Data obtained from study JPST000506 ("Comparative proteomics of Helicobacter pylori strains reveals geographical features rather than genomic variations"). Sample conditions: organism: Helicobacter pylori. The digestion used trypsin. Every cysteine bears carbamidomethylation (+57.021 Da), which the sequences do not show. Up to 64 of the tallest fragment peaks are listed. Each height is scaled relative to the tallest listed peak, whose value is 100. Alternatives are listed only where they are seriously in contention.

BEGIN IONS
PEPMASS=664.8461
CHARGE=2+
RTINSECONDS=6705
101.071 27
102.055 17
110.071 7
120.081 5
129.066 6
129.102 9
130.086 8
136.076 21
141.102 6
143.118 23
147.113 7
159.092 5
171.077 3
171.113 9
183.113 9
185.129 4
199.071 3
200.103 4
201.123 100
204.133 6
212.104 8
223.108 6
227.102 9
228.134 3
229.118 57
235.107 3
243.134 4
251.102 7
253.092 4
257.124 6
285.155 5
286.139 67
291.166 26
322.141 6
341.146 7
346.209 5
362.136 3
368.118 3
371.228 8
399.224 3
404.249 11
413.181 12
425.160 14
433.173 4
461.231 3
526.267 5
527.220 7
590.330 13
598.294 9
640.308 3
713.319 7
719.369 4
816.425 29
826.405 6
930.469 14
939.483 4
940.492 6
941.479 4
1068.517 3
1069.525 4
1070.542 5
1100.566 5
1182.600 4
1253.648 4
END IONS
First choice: no reliable match